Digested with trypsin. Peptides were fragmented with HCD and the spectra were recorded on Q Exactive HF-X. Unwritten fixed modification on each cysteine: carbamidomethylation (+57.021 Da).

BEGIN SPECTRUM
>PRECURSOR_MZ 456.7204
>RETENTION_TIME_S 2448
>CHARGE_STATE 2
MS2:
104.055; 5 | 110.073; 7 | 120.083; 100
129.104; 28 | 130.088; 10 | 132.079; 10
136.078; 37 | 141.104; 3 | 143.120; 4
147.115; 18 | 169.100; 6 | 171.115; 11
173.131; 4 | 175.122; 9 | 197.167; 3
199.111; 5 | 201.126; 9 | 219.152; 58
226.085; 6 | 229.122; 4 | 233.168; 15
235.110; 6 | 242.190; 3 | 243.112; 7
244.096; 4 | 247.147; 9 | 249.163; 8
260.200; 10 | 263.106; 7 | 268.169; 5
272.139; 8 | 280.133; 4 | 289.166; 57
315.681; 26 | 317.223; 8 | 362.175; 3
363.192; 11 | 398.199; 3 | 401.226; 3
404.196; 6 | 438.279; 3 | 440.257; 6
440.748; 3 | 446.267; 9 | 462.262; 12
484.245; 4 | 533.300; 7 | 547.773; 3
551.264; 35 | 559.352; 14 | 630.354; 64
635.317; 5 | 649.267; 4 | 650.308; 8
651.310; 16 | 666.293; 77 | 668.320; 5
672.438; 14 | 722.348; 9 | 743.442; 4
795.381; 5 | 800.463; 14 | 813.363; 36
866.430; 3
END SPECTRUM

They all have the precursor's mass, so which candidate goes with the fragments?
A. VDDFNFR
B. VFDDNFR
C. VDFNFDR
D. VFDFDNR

The peptide is VFDFDNR (D). Looking at matched b and y ions, we get 2 for A, 6 for B, 4 for C and 8 for D.

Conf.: firm
Explained peaks: imm(F) at 120.08, y1 at 175.12, a2 at 219.15, int(FD-CO) at 235.11, b2 at 247.15, int(FD) at 263.11, y2-NH3 at 272.14, y2 at 289.17, b3 at 362.18, y3 at 404.20, y4 at 551.26, y5-NH3 at 649.27, y5 at 666.29, y6 at 813.36
Apparently also in the isolation window: LGLPAVSEK, charge 2, m/z 457.28; its peaks: y1 at 147.12, b2 at 171.12, y3 at 363.19, y4 at 462.26, y5 at 533.30, y6 at 630.35, y7 at 743.44, y8 at 800.46